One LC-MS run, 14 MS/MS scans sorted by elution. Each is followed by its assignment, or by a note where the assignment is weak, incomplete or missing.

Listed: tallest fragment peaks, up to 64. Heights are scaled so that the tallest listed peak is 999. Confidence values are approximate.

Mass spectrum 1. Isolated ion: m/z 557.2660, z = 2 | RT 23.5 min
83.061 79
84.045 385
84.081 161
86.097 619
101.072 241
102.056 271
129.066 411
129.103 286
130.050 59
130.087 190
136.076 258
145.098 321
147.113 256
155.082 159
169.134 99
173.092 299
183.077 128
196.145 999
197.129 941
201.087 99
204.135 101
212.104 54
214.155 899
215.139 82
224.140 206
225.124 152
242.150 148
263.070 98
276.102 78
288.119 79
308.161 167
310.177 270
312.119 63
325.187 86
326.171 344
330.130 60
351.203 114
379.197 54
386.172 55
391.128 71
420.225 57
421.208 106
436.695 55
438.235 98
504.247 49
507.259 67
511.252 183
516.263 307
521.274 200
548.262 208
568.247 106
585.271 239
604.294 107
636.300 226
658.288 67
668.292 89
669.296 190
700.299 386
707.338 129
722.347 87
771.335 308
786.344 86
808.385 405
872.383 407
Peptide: QITADM(+15.99)QYK
Assignment confidence: confident, 99%
Modified residues: oxidation on M6
Share of listed intensity explained: 73%
Measured neutral mass: 1112.517 Da
Annotation:
83.061 79 unassigned
84.045 385 immonium Q-NH3
84.081 161 immonium K-NH3
86.097 619 immonium L/I
101.072 241 a1+
102.056 271 unassigned
129.066 411 unassigned
129.103 286 y1-H2O+
130.050 59 unassigned
130.087 190 y1-NH3+
136.076 258 immonium Y
145.098 321 internal TA-CO
147.113 256 y1+
155.082 159 internal TA-H2O
169.134 99 unassigned
173.092 299 internal TA
183.077 128 unassigned
196.145 999 unassigned
197.129 941 internal IT-H2O
201.087 99 unassigned
204.135 101 unassigned
212.104 54 unassigned
214.155 899 a2+
215.139 82 internal IT
224.140 206 b2-H2O+
225.124 152 b2-NH3+
242.150 148 b2+
263.070 98 internal DM(+15.99)
276.102 78 internal M(+15.99)Q
288.119 79 internal TAD
308.161 167 unassigned
310.177 270 y2+
312.119 63 unassigned
325.187 86 b3-H2O+
326.171 344 b3-NH3+
330.130 60 unassigned
351.203 114 unassigned
379.197 54 unassigned
386.172 55 y6++
391.128 71 internal DM(+15.99)Q
420.225 57 y3-H2O+
421.208 106 y3-NH3+
436.695 55 y7++
438.235 98 y3+
504.247 49 unassigned
507.259 67 unassigned
511.252 183 b5-H2O+
516.263 307 unassigned
521.274 200 y4-CH4SO+
548.262 208 p-H2O++
568.247 106 y4-NH3+
585.271 239 y4+
604.294 107 unassigned
636.300 226 y5-CH4SO+
658.288 67 b6-H2O+
668.292 89 unassigned
669.296 190 unassigned
700.299 386 y5+
707.338 129 y6-CH4SO+
722.347 87 unassigned
771.335 308 y6+
786.344 86 b7-H2O+
808.385 405 y7-CH4SO+
872.383 407 y7+

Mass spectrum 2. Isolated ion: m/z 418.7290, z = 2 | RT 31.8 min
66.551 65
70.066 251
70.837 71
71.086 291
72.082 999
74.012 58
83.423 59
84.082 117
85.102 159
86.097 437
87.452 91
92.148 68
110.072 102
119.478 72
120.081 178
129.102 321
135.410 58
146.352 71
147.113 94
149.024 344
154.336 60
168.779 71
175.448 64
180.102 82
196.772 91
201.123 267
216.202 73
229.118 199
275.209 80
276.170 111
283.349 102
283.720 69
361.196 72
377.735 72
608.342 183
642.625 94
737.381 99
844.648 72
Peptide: IDFEGKK
Assignment confidence: unlikely, 30%
Also possible: something else (likely, 70%)
Measured neutral mass: 835.443 Da
Annotation:
66.551 65 unassigned
70.066 251 unassigned
70.837 71 unassigned
71.086 291 unassigned
72.082 999 unassigned
74.012 58 unassigned
83.423 59 unassigned
84.082 117 immonium K-NH3
85.102 159 unassigned
86.097 437 immonium L/I
87.452 91 unassigned
92.148 68 unassigned
110.072 102 unassigned
119.478 72 unassigned
120.081 178 immonium F
129.102 321 y1-H2O+
135.410 58 unassigned
146.352 71 unassigned
147.113 94 y1+
149.024 344 unassigned
154.336 60 unassigned
168.779 71 unassigned
175.448 64 unassigned
180.102 82 unassigned
196.772 91 unassigned
201.123 267 a2+
216.202 73 unassigned
229.118 199 b2+
275.209 80 y2+
276.170 111 unassigned
283.349 102 unassigned
283.720 69 unassigned
361.196 72 unassigned
377.735 72 unassigned
608.342 183 y5+
642.625 94 unassigned
737.381 99 unassigned
844.648 72 unassigned

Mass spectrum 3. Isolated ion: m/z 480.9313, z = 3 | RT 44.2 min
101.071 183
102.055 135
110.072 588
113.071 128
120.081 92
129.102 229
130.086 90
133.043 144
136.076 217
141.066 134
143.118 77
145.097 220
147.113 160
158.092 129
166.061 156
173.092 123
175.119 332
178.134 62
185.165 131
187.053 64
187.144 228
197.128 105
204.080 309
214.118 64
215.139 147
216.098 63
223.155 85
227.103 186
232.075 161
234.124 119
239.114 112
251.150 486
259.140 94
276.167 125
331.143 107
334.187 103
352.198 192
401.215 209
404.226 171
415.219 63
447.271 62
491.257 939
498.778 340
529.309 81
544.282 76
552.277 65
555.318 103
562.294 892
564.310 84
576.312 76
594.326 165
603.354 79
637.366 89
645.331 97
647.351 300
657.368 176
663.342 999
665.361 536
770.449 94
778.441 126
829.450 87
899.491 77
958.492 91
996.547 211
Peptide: LHTLEALTASQTR
Assignment confidence: confident, 99%
Modified residues: none
Share of listed intensity explained: 66%
Measured neutral mass: 1439.772 Da
Annotation:
101.071 183 immonium Q
102.055 135 immonium E
110.072 588 immonium H
113.071 128 unassigned
120.081 92 unassigned
129.102 229 unassigned
130.086 90 unassigned
133.043 144 unassigned
136.076 217 unassigned
141.066 134 unassigned
143.118 77 unassigned
145.097 220 internal TA-CO
147.113 160 unassigned
158.092 129 y1-NH3+
166.061 156 unassigned
173.092 123 internal TA
175.119 332 y1+
178.134 62 unassigned
185.165 131 unassigned
187.053 64 unassigned
187.144 228 internal TL-CO
197.128 105 internal TL-H2O
204.080 309 unassigned
214.118 64 unassigned
215.139 147 internal TL
216.098 63 internal SQ
223.155 85 a2+
227.103 186 unassigned
232.075 161 unassigned
234.124 119 unassigned
239.114 112 internal HT
251.150 486 b2+
259.140 94 y2-NH3+
276.167 125 y2+
331.143 107 unassigned
334.187 103 b3-H2O+
352.198 192 b3+
401.215 209 unassigned
404.226 171 y3+
415.219 63 internal TLEA
447.271 62 b4-H2O+
491.257 939 y4+
498.778 340 unassigned
529.309 81 unassigned
544.282 76 y5-H2O+
552.277 65 unassigned
555.318 103 unassigned
562.294 892 y5+
564.310 84 unassigned
576.312 76 b5-H2O+
594.326 165 b5+
603.354 79 unassigned
637.366 89 a6+
645.331 97 y6-H2O+
647.351 300 b6-H2O+
657.368 176 unassigned
663.342 999 y6+
665.361 536 b6+
770.449 94 unassigned
778.441 126 b7+
829.450 87 y8-H2O+
899.491 77 unassigned
958.492 91 y9-H2O+
996.547 211 unassigned

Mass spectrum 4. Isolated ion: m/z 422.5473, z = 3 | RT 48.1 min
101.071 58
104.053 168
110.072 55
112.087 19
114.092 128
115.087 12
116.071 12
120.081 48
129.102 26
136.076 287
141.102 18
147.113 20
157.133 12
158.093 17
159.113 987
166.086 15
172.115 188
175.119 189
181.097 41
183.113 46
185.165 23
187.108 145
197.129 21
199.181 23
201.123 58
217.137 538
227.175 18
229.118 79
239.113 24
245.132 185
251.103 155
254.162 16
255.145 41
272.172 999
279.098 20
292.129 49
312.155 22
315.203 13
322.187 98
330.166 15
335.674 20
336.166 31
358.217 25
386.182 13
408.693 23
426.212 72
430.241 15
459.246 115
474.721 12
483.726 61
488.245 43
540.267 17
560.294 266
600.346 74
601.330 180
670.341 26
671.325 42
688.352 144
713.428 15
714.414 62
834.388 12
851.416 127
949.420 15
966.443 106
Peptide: no peptide assigned
Measured neutral mass: 1264.620 Da

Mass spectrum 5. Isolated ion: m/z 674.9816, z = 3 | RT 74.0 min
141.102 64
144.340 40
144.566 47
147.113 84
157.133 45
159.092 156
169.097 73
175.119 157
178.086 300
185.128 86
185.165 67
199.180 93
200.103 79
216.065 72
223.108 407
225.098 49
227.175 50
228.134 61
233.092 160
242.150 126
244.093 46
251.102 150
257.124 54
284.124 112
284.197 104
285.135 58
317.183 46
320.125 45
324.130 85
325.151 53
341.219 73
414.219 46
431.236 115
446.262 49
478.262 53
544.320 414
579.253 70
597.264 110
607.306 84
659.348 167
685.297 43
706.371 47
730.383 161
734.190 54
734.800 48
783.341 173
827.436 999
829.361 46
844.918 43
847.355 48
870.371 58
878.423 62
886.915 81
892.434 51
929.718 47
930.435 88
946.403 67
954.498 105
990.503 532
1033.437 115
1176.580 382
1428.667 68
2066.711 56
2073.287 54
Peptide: unknown
Measured neutral mass: 2021.923 Da

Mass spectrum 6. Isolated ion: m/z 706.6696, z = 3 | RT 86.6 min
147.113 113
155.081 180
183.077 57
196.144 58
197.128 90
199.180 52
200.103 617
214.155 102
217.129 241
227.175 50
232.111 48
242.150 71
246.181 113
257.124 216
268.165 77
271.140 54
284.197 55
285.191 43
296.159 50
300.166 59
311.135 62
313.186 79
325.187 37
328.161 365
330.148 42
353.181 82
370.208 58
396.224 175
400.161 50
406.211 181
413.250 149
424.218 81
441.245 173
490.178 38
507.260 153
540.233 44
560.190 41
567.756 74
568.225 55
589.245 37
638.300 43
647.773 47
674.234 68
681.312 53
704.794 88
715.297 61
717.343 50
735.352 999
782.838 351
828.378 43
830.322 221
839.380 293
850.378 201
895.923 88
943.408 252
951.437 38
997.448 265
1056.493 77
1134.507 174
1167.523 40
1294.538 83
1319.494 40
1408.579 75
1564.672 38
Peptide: AGAQIIGVNC(+57.02)HFDPMTC(+57.02)VK
Assignment confidence: confident, 99%
Modified residues: carbamidomethylation on C10 and carbamidomethylation on C17
Share of listed intensity explained: 74%
Measured neutral mass: 2116.987 Da
Annotation:
147.113 113 y1+
155.081 180 unassigned
183.077 57 unassigned
196.144 58 unassigned
197.128 90 unassigned
199.180 52 internal II-CO
200.103 617 b3+
214.155 102 internal QI-CO
217.129 241 unassigned
227.175 50 internal II
232.111 48 unassigned
242.150 71 internal QI
246.181 113 y2+
257.124 216 internal GAQ
268.165 77 unassigned
271.140 54 internal GVN
284.197 55 internal IIG
285.191 43 unassigned
296.159 50 unassigned
300.166 59 a4+
311.135 62 b4-NH3+
313.186 79 internal AQI
325.187 37 unassigned
328.161 365 b4+
330.148 42 internal PMT
353.181 82 unassigned
370.208 58 internal GAQI
396.224 175 unassigned
400.161 50 internal HFD
406.211 181 y3+
413.250 149 a5+
424.218 81 b5-NH3+
441.245 173 b5+
490.178 38 internal PMTC(+57.02)
507.260 153 y4+
540.233 44 unassigned
560.190 41 internal C(+57.02)HFD
567.756 74 y9++
568.225 55 unassigned
589.245 37 internal PMTC(+57.02)V
638.300 43 y5+
647.773 47 y10++
674.234 68 unassigned
681.312 53 unassigned
704.794 88 y11++
715.297 61 unassigned
717.343 50 y6-H2O+
735.352 999 y6+
782.838 351 y13++
828.378 43 unassigned
830.322 221 unassigned
839.380 293 y14++
850.378 201 y7+
895.923 88 y15++
943.408 252 unassigned
951.437 38 y16-NH3++
997.448 265 y8+
1056.493 77 unassigned
1134.507 174 y9+
1167.523 40 unassigned
1294.538 83 y10+
1319.494 40 unassigned
1408.579 75 y11+
1564.672 38 y13+

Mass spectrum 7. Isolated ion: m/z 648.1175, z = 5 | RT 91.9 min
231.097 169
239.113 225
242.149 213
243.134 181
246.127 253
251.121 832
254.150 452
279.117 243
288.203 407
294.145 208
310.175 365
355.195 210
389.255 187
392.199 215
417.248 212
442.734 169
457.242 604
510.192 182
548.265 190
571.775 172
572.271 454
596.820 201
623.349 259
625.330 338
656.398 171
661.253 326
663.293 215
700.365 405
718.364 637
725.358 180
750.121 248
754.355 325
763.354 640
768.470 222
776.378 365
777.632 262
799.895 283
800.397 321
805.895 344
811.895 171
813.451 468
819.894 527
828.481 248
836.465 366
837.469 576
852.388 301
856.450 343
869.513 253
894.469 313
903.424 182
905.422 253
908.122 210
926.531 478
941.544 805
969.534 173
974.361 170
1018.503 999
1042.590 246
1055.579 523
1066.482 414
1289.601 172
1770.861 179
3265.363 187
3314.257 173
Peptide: GGQC(+57.02)LHTC(+57.02)SLRPTGIYGEGHELIKDFYK
Assignment confidence: probable, 90%
Modified residues: carbamidomethylation on C4 and carbamidomethylation on C8
Share of listed intensity explained: 32%
Measured neutral mass: 3235.551 Da
Annotation:
231.097 169 unassigned
239.113 225 unassigned
242.149 213 unassigned
243.134 181 unassigned
246.127 253 unassigned
251.121 832 unassigned
254.150 452 unassigned
279.117 243 unassigned
288.203 407 unassigned
294.145 208 unassigned
310.175 365 y2+
355.195 210 unassigned
389.255 187 unassigned
392.199 215 unassigned
417.248 212 unassigned
442.734 169 unassigned
457.242 604 y3+
510.192 182 unassigned
548.265 190 unassigned
571.775 172 unassigned
572.271 454 y4+
596.820 201 y9++
623.349 259 unassigned
625.330 338 y10++
656.398 171 unassigned
661.253 326 unassigned
663.293 215 unassigned
700.365 405 y5+
718.364 637 y12++
725.358 180 unassigned
750.121 248 unassigned
754.355 325 b14-H2O++
763.354 640 b14++
768.470 222 unassigned
776.378 365 unassigned
777.632 262 unassigned
799.895 283 y13++
800.397 321 y13++ iso1
805.895 344 unassigned
811.895 171 unassigned
813.451 468 y6+
819.894 527 b15++
828.481 248 unassigned
836.465 366 unassigned
837.469 576 unassigned
852.388 301 unassigned
856.450 343 unassigned
869.513 253 unassigned
894.469 313 unassigned
903.424 182 unassigned
905.422 253 unassigned
908.122 210 unassigned
926.531 478 y7+
941.544 805 unassigned
969.534 173 unassigned
974.361 170 unassigned
1018.503 999 unassigned
1042.590 246 unassigned
1055.579 523 y8+
1066.482 414 unassigned
1289.601 172 unassigned
1770.861 179 unassigned
3265.363 187 unassigned
3314.257 173 unassigned
Another precursor seems to contribute: FMLELDGTENK/2 at m/z 648.81, with 279.117 b2+, 392.199 b3+, 548.265 y5+, 663.293 y6+, 776.378 y7+, 905.422 y8+, 1018.503 y9+

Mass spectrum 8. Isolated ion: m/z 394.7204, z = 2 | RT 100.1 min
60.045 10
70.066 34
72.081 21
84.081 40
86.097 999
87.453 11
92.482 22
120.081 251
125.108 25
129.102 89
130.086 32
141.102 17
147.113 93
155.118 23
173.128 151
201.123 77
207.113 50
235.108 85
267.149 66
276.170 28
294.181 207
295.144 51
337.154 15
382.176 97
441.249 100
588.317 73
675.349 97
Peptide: ISSAPWK
Assignment confidence: unlikely, 35%
Also possible: something else (likely, 65%)
Measured neutral mass: 787.426 Da
Annotation:
60.045 10 immonium S
70.066 34 immonium P
72.081 21 unassigned
84.081 40 immonium K-NH3
86.097 999 immonium L/I
87.453 11 unassigned
92.482 22 unassigned
120.081 251 unassigned
125.108 25 unassigned
129.102 89 y1-H2O+
130.086 32 y1-NH3+
141.102 17 unassigned
147.113 93 y1+
155.118 23 unassigned
173.128 151 a2+
201.123 77 b2+
207.113 50 unassigned
235.108 85 unassigned
267.149 66 unassigned
276.170 28 unassigned
294.181 207 unassigned
295.144 51 unassigned
337.154 15 unassigned
382.176 97 unassigned
441.249 100 unassigned
588.317 73 y5+
675.349 97 y6+

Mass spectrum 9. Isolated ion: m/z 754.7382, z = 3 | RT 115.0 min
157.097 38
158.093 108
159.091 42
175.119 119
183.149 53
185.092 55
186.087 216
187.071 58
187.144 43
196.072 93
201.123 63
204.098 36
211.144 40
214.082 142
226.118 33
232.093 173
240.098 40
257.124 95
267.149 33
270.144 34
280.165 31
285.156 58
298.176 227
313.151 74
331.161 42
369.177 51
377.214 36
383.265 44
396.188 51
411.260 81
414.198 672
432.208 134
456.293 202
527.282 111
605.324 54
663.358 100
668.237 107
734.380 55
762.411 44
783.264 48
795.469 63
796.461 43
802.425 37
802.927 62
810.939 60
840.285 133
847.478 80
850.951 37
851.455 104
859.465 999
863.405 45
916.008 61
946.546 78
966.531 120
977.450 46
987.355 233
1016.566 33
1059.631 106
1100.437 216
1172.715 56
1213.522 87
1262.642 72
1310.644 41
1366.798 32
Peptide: no peptide assigned
Measured neutral mass: 2261.193 Da

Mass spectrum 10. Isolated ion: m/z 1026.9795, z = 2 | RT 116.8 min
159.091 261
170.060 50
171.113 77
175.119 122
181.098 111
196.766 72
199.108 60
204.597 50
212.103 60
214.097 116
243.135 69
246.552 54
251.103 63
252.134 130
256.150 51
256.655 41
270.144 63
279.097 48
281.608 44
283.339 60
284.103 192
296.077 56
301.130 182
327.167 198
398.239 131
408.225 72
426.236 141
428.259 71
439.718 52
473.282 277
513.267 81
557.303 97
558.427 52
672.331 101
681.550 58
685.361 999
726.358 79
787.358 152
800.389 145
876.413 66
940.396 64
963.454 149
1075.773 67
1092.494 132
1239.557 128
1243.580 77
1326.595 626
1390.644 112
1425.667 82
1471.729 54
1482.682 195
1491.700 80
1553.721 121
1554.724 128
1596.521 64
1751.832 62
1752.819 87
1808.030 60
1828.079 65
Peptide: no peptide assigned
Measured neutral mass: 2051.944 Da

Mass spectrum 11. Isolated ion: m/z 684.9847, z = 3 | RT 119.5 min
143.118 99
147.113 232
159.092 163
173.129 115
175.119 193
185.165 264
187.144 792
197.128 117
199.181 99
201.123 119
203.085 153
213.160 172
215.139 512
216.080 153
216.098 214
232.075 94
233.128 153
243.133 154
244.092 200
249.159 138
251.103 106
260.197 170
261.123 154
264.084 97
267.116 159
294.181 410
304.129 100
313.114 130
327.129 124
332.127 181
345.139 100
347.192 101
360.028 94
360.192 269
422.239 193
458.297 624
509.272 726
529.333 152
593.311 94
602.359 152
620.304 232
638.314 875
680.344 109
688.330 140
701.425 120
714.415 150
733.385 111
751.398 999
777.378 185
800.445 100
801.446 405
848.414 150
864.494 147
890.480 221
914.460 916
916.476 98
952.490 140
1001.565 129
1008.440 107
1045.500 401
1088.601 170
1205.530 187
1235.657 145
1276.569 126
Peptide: unknown
Measured neutral mass: 2051.932 Da

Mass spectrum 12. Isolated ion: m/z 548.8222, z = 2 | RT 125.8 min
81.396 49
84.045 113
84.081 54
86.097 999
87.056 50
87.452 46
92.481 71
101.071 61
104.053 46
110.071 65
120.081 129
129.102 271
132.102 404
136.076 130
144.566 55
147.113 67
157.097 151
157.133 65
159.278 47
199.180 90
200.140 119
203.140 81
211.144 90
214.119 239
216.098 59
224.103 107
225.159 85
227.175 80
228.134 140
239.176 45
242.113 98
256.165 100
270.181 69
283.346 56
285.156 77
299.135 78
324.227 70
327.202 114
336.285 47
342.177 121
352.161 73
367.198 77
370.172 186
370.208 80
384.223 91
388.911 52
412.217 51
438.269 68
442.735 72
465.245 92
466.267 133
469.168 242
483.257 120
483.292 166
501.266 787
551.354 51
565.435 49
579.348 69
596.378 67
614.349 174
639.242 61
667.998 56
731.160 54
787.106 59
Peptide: unidentified
Measured neutral mass: 1095.630 Da

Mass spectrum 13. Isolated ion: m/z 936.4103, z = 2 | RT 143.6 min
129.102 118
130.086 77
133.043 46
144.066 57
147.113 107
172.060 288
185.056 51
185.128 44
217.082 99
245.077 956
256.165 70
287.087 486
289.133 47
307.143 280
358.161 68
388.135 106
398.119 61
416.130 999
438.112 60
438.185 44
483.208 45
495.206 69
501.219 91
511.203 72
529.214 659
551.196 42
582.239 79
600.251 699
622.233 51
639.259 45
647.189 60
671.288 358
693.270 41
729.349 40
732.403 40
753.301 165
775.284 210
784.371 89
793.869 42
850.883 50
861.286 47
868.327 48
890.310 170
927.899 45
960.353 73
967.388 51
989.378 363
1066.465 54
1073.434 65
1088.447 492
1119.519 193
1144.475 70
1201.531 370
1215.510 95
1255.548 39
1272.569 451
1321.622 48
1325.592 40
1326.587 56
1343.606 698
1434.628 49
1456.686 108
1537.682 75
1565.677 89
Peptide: unassigned
Measured neutral mass: 1870.806 Da

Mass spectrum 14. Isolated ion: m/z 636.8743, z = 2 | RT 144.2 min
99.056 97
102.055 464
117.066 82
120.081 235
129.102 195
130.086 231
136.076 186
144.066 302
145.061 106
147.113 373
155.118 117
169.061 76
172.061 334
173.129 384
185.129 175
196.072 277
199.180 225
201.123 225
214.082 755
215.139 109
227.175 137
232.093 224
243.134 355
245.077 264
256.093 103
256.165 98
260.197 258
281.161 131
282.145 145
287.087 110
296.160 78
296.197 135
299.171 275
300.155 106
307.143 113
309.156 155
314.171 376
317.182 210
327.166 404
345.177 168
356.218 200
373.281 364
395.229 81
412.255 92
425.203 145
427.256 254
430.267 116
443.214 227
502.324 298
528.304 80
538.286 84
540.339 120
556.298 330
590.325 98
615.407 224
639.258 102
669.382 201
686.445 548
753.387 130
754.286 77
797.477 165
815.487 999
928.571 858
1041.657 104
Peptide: GSSLLEALELLK
Assignment confidence: confident, 99%
Modified residues: none
Share of listed intensity explained: 67%
Measured neutral mass: 1271.734 Da
Annotation:
99.056 97 unassigned
102.055 464 immonium E
117.066 82 a2+
120.081 235 unassigned
129.102 195 y1-H2O+
130.086 231 y1-NH3+
136.076 186 unassigned
144.066 302 unassigned
145.061 106 b2+
147.113 373 y1+
155.118 117 unassigned
169.061 76 unassigned
172.061 334 unassigned
173.129 384 internal SL-CO
185.129 175 internal AL
196.072 277 unassigned
199.180 225 internal LL-CO
201.123 225 internal SL
214.082 755 b3-H2O+
215.139 109 internal LE-CO
227.175 137 internal LL
232.093 224 b3+
243.134 355 internal LE
245.077 264 unassigned
256.093 103 unassigned
256.165 98 unassigned
260.197 258 y2+
281.161 131 unassigned
282.145 145 unassigned
287.087 110 unassigned
296.160 78 internal LEA-H2O
296.197 135 unassigned
299.171 275 unassigned
300.155 106 unassigned
307.143 113 unassigned
309.156 155 unassigned
314.171 376 internal LEA
317.182 210 a4+
327.166 404 b4-H2O+
345.177 168 b4+
356.218 200 internal LLE
373.281 364 y3+
395.229 81 unassigned
412.255 92 unassigned
425.203 145 unassigned
427.256 254 internal LLEA
430.267 116 unassigned
443.214 227 internal EALE
502.324 298 y4+
528.304 80 unassigned
538.286 84 unassigned
540.339 120 unassigned
556.298 330 unassigned
590.325 98 unassigned
615.407 224 y5+
639.258 102 unassigned
669.382 201 unassigned
686.445 548 y6+
753.387 130 unassigned
754.286 77 unassigned
797.477 165 y7-H2O+
815.487 999 y7+
928.571 858 y8+
1041.657 104 y9+

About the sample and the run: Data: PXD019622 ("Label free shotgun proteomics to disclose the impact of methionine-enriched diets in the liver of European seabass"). The sample material stems from Dicentrarchus labrax. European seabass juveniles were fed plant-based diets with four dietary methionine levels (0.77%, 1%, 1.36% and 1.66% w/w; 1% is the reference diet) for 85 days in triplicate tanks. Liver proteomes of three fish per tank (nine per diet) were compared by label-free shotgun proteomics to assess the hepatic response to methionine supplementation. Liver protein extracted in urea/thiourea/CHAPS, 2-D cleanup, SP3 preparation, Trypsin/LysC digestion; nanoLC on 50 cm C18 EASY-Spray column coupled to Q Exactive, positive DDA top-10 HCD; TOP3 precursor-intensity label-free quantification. enzyme=trypsin. Instrument of acquisition: Q Exactive.